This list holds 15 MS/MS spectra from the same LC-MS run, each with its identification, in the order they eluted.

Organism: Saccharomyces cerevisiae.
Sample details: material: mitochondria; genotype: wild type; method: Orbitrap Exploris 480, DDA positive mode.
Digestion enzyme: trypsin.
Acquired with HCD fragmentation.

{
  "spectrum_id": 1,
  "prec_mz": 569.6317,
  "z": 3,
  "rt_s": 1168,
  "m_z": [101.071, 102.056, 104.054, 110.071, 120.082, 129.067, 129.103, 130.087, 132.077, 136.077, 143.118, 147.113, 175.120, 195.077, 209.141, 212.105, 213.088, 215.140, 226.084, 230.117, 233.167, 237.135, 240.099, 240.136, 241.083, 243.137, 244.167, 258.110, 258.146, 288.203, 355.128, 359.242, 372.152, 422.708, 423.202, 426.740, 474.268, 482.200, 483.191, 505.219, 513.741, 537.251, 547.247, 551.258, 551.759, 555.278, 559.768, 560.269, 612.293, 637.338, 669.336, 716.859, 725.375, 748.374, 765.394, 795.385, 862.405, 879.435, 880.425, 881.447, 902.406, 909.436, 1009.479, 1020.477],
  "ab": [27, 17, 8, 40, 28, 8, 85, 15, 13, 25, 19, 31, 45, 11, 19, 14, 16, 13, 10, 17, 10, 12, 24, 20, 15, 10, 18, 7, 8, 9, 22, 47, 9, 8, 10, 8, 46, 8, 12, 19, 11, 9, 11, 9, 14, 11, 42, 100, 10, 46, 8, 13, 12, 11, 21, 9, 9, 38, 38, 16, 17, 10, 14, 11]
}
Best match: KELLDAQSDREFQK - 90%
Modified residues: none
Matched intensity: 22%
Cleavages seen: 5 of 13
Precursor neutral mass: 1705.873 Da
Peak labels: 101.071 -> immonium Q, 102.056 -> immonium E, 120.082 -> immonium F, 129.103 -> y1-H2O, 130.087 -> y1-NH3, 147.113 -> y1, 240.136 -> b2-H2O, 258.146 -> b2, 612.293 -> y10^2+, 716.859 -> b12^2+, 725.375 -> y12^2+, 909.436 -> y7, 1020.477 -> y8-NH3
Probable co-eluting peptide: QENQYDALR, charge 2, m/z 568.77; its peaks: 175.120 -> y1, 258.110 -> b2, 288.203 -> y2, 359.242 -> y3, 372.152 -> b3, 474.268 -> y4, 765.394 -> y6, 879.435 -> y7

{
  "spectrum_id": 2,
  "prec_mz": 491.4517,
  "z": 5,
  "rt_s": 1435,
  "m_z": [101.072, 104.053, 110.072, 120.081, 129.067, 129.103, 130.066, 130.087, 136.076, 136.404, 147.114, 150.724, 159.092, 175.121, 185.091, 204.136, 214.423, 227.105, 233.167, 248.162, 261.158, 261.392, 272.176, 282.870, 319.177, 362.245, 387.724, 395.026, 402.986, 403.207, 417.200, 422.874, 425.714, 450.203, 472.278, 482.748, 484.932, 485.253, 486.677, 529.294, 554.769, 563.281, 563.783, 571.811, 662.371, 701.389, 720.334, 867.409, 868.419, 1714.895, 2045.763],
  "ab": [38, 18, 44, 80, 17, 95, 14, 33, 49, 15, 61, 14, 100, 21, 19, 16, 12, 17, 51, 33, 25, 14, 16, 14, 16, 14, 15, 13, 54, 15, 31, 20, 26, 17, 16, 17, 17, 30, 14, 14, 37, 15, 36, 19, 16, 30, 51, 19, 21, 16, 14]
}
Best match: KRPSDEHFQWPEKSPDQITK - 90%
Modified residues: none
Matched intensity: 48%
Cleavages seen: 6 of 19
Precursor neutral mass: 2452.222 Da
Peak labels: 101.072 -> immonium Q, 110.072 -> immonium H, 120.081 -> immonium F, 129.103 -> y1-H2O, 130.087 -> y1-NH3, 147.114 -> y1, 159.092 -> immonium W, 248.162 -> y2, 417.200 -> b7-NH3^2+, 425.714 -> b7^2+, 472.278 -> y4-NH3, 554.769 -> b9-NH3^2+, 563.281 -> b9^2+, 571.811 -> y10^2+, 701.389 -> y6, 868.419 -> b14-NH3^2+

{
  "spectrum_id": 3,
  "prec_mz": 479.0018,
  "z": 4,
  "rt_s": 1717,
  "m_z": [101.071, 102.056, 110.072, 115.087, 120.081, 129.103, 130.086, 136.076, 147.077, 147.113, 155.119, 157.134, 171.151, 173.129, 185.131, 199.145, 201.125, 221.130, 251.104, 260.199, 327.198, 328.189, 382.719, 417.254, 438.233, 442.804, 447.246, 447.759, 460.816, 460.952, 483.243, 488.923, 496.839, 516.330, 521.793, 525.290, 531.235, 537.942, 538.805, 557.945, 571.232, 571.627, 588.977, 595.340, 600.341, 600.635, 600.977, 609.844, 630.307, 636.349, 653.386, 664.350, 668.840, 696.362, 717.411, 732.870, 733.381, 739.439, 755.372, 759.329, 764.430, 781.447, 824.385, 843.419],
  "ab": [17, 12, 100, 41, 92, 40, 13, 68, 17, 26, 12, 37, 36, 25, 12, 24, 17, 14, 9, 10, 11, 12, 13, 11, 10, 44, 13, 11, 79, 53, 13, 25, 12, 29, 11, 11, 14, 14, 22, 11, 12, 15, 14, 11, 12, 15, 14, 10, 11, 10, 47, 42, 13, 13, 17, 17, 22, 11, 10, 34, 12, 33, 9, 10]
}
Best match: LSTFHGNDFLQHVNRK - 99%
Modified residues: none
Matched intensity: 44%
Cleavages seen: 11 of 15
Precursor neutral mass: 1911.978 Da
Peak labels: 101.071 -> immonium Q, 110.072 -> immonium H, 120.081 -> immonium F, 129.103 -> y1-H2O, 130.086 -> y1-NH3, 147.113 -> y1, 173.129 -> a2, 201.125 -> b2, 327.198 -> y5^2+, 382.719 -> y6-NH3^2+, 417.254 -> y3, 447.759 -> y7^2+, 488.923 -> y12^3+, 516.330 -> y4, 537.942 -> y13^3+, 571.627 -> y14^3+, 600.635 -> y15^3+, 636.349 -> y5-NH3, 653.386 -> y5, 664.350 -> y11^2+, 732.870 -> y12^2+, 764.430 -> y6-NH3, 781.447 -> y6

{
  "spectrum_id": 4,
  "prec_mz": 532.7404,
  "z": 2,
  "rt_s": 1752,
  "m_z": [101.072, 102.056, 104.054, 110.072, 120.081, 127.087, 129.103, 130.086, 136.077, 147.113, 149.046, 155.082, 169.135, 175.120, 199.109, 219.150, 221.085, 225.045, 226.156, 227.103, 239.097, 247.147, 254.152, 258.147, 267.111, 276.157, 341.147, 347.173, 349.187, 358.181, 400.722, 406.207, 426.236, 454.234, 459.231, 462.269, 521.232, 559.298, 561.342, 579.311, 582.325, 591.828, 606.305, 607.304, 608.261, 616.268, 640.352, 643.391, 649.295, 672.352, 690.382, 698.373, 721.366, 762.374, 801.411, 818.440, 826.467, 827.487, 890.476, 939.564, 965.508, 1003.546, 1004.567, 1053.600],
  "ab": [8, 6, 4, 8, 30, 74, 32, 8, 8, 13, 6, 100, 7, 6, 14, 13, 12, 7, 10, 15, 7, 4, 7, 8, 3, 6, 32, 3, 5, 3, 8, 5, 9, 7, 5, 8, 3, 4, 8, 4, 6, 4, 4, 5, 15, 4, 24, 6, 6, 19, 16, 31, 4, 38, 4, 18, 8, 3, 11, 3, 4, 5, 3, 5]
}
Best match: (-17.03)-QTMLSDSSGR - 90%
Modified residues: cyclisation to pyroglutamate on the N-terminus
Matched intensity: 5%
Cleavages seen: 4 of 9
Precursor neutral mass: 1063.466 Da
Peak labels: 101.072 -> immonium Q, 104.054 -> immonium M, 175.120 -> y1, 406.207 -> y4, 521.232 -> y5, 608.261 -> y6
Probable co-eluting peptide: VFQEVISSR, charge 2, m/z 532.79; its peaks: 462.269 -> y4, 690.382 -> y6, 818.440 -> y7, 965.508 -> y8

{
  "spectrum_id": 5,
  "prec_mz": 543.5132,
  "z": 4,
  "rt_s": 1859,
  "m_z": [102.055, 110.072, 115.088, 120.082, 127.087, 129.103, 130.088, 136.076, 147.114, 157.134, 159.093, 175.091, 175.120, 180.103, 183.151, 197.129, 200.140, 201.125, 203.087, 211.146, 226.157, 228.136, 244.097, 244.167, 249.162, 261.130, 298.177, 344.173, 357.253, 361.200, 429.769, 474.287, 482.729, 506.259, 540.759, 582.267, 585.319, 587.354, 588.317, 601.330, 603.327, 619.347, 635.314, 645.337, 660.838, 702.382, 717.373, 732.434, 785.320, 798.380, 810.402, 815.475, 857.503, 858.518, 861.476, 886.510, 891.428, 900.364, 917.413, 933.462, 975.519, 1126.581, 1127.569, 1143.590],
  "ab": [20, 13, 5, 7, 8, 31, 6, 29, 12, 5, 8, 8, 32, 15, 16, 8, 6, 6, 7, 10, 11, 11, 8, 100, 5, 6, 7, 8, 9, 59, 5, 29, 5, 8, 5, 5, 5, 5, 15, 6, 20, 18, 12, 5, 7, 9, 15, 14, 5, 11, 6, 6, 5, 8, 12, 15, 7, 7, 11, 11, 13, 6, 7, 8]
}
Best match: LM(+15.99)THDGNDKPLSENEIWR - 99%
Modified residues: oxidation on M2
Matched intensity: 33%
Cleavages seen: 10 of 17
Precursor neutral mass: 2170.024 Da
Peak labels: 102.055 -> immonium E, 110.072 -> immonium H, 159.093 -> immonium W, 175.120 -> y1, 197.129 -> b2-CH4SO, 261.130 -> b2, 298.177 -> b3-CH4SO, 344.173 -> y2-NH3, 361.200 -> y2, 474.287 -> y3, 585.319 -> y4-H2O, 603.327 -> y4, 717.373 -> y5, 785.320 -> b7, 900.364 -> b8, 933.462 -> y7, 1126.581 -> y9-NH3, 1143.590 -> y9

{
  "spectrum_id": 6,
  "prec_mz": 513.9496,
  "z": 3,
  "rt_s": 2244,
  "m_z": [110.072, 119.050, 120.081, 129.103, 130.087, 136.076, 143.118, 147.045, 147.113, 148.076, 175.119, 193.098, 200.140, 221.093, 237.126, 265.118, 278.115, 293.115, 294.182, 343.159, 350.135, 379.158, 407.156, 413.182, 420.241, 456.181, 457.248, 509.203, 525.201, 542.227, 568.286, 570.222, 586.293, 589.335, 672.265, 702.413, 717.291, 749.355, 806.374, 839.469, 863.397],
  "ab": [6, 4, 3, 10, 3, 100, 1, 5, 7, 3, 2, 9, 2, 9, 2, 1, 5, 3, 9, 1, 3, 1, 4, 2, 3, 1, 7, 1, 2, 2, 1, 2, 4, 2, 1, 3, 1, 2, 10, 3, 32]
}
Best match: KNIDMVHLESVVR - 90%
Modified residues: none
Matched intensity: 7%
Cleavages seen: 4 of 12
Precursor neutral mass: 1538.827 Da
Peak labels: 110.072 -> immonium H, 175.119 -> y1, 420.241 -> y7^2+, 589.335 -> y5, 702.413 -> y6, 839.469 -> y7
Probable co-eluting peptide: YGGYEYFK, charge 2, m/z 513.73; its peaks: 147.113 -> y1, 221.093 -> b2, 278.115 -> b3, 294.182 -> y2, 457.248 -> y3, 570.222 -> b5, 749.355 -> y5, 806.374 -> y6, 863.397 -> y7

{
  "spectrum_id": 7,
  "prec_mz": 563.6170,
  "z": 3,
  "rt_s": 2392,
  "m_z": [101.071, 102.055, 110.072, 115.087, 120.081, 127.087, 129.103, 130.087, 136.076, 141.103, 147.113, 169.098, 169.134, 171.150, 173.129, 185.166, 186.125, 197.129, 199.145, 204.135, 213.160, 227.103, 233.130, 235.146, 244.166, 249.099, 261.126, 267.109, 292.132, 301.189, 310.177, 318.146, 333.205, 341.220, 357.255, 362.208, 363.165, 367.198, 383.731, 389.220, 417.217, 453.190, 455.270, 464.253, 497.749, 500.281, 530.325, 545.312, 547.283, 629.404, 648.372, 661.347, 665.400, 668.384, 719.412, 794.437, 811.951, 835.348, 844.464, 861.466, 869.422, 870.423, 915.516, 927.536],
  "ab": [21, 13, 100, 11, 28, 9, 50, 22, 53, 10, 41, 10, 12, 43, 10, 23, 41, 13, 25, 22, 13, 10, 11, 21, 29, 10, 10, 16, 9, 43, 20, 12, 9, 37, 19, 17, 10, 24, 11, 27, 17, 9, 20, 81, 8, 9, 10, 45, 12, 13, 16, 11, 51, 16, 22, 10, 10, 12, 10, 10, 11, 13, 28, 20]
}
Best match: EHWSETTVAYQLPK - 99%
Modified residues: none
Matched intensity: 31%
Cleavages seen: 7 of 13
Precursor neutral mass: 1687.829 Da
Peak labels: 101.071 -> immonium Q, 102.055 -> a1, 110.072 -> immonium H, 129.103 -> y1-H2O, 130.087 -> y1-NH3, 136.076 -> immonium Y, 147.113 -> y1, 244.166 -> y2, 249.099 -> b2-H2O, 267.109 -> b2, 357.255 -> y3, 363.165 -> internal-AYQ, 453.190 -> b3, 648.372 -> y5, 719.412 -> y6
Probable co-eluting peptide: VVYVPINPPK, charge 2, m/z 563.34; its peaks: 199.145 -> b2, 341.220 -> y3, 362.208 -> b3, 665.400 -> y6, 927.536 -> y8

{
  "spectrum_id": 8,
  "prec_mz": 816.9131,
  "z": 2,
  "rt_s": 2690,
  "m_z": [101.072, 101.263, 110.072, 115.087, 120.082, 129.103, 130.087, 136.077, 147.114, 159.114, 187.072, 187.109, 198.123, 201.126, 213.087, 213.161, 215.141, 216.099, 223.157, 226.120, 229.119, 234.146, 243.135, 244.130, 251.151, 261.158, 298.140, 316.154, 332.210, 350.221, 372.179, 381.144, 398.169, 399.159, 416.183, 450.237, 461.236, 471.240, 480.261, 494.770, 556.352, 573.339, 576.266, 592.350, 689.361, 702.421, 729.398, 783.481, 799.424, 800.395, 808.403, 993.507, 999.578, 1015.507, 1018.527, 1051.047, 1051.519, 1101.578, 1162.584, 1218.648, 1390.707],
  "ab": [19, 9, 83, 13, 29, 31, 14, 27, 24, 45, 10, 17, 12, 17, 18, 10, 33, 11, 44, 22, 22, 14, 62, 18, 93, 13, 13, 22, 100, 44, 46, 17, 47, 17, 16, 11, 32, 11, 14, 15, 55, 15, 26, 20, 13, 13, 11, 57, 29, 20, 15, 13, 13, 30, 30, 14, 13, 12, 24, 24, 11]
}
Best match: LEEVFSEQDPAQLK - 99%
Modified residues: none
Matched intensity: 28%
Cleavages seen: 7 of 13
Precursor neutral mass: 1631.812 Da
Peak labels: 101.072 -> immonium Q, 120.082 -> immonium F, 129.103 -> y1-H2O, 130.087 -> y1-NH3, 147.114 -> y1, 215.141 -> a2, 243.135 -> b2, 372.179 -> b3, 471.240 -> b4, 556.352 -> y5, 799.424 -> y7, 808.403 -> precursor-NH3^2+, 1015.507 -> y9, 1162.584 -> y10, 1390.707 -> y12

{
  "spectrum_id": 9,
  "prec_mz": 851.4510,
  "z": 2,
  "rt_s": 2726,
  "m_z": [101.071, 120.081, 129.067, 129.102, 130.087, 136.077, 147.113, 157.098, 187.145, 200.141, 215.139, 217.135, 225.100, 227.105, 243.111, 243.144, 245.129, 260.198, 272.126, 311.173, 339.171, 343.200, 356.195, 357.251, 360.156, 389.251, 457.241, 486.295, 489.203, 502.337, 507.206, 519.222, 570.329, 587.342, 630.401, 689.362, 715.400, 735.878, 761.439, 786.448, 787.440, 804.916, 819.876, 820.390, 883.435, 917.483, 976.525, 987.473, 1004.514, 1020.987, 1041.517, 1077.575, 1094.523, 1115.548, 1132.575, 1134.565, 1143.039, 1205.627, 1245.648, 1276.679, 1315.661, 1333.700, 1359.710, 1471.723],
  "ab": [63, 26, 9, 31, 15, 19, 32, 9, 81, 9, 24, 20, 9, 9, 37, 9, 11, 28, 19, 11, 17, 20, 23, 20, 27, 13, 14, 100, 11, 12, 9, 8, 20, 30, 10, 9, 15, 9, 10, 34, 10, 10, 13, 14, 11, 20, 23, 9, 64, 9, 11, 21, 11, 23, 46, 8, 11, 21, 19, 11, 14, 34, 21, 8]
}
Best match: TIQNLQSMAQTPELK - 99%
Modified residues: none
Matched intensity: 59%
Cleavages seen: 12 of 14
Precursor neutral mass: 1700.887 Da
Peak labels: 101.071 -> immonium Q, 129.102 -> y1-H2O, 130.087 -> y1-NH3, 147.113 -> y1, 187.145 -> a2, 215.139 -> b2, 227.105 -> internal-PE, 243.111 -> internal-QN, 260.198 -> y2, 343.200 -> b3, 356.195 -> internal-IQN, 457.241 -> b4, 486.295 -> y4, 570.329 -> b5, 587.342 -> y5, 715.400 -> y6, 735.878 -> y13-NH3^2+, 786.448 -> y7, 917.483 -> y8, 1004.514 -> y9, 1115.548 -> b10, 1132.575 -> y10, 1245.648 -> y11, 1359.710 -> y12

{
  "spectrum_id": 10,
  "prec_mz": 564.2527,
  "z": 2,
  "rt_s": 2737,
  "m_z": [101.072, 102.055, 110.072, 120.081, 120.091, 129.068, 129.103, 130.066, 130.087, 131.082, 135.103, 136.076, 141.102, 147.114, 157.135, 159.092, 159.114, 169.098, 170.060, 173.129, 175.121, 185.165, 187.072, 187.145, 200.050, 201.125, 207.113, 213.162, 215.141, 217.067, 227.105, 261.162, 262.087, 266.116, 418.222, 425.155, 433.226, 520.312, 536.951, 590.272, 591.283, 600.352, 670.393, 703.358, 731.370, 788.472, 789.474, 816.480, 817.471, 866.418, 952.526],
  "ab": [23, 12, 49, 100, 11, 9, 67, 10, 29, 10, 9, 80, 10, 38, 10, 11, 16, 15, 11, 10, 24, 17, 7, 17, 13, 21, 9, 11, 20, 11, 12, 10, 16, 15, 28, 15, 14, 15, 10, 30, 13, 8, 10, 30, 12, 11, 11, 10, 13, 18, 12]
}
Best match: M(+15.99)NYLGDWGR - 99%
Modified residues: oxidation on M1
Matched intensity: 25%
Cleavages seen: 5 of 8
Precursor neutral mass: 1126.491 Da
Peak labels: 136.076 -> immonium Y, 159.092 -> immonium W, 175.121 -> y1, 262.087 -> b2, 418.222 -> y3, 425.155 -> b3, 590.272 -> y5, 703.358 -> y6, 866.418 -> y7

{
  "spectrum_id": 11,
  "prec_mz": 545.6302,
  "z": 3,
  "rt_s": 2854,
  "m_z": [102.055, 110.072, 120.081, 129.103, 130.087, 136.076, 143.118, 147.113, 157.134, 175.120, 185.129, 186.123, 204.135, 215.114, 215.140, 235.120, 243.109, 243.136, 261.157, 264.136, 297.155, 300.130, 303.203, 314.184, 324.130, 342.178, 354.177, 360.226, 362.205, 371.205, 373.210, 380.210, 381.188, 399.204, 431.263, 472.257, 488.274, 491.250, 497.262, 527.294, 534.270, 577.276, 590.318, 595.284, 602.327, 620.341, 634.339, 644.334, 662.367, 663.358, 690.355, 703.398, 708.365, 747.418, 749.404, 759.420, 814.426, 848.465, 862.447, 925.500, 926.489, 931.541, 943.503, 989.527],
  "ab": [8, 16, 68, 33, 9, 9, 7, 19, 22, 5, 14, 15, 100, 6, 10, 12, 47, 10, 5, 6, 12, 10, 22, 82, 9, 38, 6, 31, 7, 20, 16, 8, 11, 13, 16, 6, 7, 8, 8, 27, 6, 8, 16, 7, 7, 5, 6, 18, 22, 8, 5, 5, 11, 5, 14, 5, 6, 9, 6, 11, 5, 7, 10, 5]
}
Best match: HEAVASILAVGVDPEK - 90%
Modified residues: none
Matched intensity: 19%
Cleavages seen: 7 of 15
Precursor neutral mass: 1633.869 Da
Peak labels: 102.055 -> immonium E, 110.072 -> immonium H, 129.103 -> y1-H2O, 130.087 -> y1-NH3, 147.113 -> y1, 373.210 -> y3, 399.204 -> y8-NH3^2+, 577.276 -> b6-H2O, 595.284 -> b6, 644.334 -> y6, 690.355 -> b7-H2O, 708.365 -> b7, 749.404 -> y15^2+, 814.426 -> y8

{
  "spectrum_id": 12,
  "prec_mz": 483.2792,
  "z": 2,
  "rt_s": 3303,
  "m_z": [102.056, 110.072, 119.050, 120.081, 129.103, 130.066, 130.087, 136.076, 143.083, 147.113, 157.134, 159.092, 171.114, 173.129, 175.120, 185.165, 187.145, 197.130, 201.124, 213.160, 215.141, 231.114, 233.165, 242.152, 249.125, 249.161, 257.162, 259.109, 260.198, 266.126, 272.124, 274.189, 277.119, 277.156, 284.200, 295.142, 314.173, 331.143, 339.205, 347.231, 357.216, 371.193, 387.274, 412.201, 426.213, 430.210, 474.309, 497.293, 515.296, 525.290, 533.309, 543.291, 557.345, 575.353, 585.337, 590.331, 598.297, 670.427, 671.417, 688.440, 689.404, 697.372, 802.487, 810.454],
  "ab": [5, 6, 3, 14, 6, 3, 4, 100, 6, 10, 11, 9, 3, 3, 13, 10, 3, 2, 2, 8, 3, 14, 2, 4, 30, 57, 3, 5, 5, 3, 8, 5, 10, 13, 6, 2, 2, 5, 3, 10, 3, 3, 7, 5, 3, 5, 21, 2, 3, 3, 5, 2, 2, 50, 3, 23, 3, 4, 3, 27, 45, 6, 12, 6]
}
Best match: YLVGWSIK - 99%
Modified residues: none
Matched intensity: 51%
Cleavages seen: 7 of 7
Precursor neutral mass: 964.544 Da
Peak labels: 129.103 -> y1-H2O, 130.087 -> y1-NH3, 136.076 -> immonium Y, 147.113 -> y1, 159.092 -> immonium W, 173.129 -> internal-SI-CO, 185.165 -> internal-LV-CO, 201.124 -> internal-SI, 213.160 -> internal-LV, 249.161 -> a2, 260.198 -> y2, 277.156 -> b2, 331.143 -> internal-GWS, 347.231 -> y3, 430.210 -> internal-VGWS, 515.296 -> y4-H2O, 533.309 -> y4, 590.331 -> y5, 689.404 -> y6, 802.487 -> y7

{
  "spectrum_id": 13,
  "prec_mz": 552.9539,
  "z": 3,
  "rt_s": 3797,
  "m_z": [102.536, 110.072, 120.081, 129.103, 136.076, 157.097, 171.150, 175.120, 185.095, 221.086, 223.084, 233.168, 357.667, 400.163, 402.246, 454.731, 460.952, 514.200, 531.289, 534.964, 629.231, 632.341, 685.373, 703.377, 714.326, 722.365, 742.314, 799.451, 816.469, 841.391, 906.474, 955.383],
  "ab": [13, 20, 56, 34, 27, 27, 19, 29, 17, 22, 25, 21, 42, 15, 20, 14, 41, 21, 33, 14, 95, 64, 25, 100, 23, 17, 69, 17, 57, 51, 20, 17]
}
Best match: DFHNDIVLATENLR - 99%
Modified residues: none
Matched intensity: 64%
Cleavages seen: 10 of 13
Precursor neutral mass: 1655.840 Da
Peak labels: 110.072 -> immonium H, 120.081 -> immonium F, 175.120 -> y1, 400.163 -> b3, 402.246 -> y3, 514.200 -> b4, 531.289 -> y4, 629.231 -> b5, 632.341 -> y5, 685.373 -> y6-H2O, 703.377 -> y6, 714.326 -> a6, 742.314 -> b6, 816.469 -> y7, 841.391 -> b7

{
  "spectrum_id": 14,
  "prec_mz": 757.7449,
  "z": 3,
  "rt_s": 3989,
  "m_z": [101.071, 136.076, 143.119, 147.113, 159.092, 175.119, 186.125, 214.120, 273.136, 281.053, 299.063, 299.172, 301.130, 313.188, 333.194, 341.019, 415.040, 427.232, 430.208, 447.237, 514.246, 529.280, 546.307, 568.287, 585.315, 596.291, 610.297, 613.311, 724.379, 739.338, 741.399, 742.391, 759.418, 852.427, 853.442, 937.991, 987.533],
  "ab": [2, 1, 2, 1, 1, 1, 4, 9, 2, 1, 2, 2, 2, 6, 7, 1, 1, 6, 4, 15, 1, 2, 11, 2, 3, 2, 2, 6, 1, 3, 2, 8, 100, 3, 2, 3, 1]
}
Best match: GIQVGIREPLENLIESGYQR - 90%
Modified residues: none
Matched intensity: 8%
Cleavages seen: 5 of 19
Precursor neutral mass: 2270.213 Da
Peak labels: 101.071 -> immonium Q, 136.076 -> immonium Y, 143.119 -> a2, 175.119 -> y1, 299.172 -> b3, 596.291 -> y10-NH3^2+, 610.297 -> y5, 739.338 -> y6, 852.427 -> y7

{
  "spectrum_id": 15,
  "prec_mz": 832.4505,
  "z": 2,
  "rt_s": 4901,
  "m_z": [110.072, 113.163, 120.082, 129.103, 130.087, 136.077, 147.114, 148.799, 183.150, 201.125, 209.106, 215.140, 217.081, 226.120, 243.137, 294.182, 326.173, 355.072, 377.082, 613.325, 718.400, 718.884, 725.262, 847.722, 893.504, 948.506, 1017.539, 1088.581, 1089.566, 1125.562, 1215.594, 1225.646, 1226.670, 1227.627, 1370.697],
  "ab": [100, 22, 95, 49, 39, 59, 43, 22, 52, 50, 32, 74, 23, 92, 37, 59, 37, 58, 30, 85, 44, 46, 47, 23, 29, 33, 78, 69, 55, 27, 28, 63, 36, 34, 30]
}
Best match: LDPIHAFVSYNLFK - 99%
Modified residues: none
Matched intensity: 58%
Cleavages seen: 8 of 13
Precursor neutral mass: 1662.886 Da
Peak labels: 110.072 -> immonium H, 120.082 -> immonium F, 129.103 -> y1-H2O, 130.087 -> y1-NH3, 136.077 -> immonium Y, 147.114 -> y1, 201.125 -> a2, 209.106 -> internal-HA, 294.182 -> y2, 326.173 -> b3, 613.325 -> y10^2+, 718.400 -> y12^2+, 893.504 -> b8, 1017.539 -> y8, 1088.581 -> y9, 1125.562 -> b10-H2O, 1225.646 -> y10, 1370.697 -> b12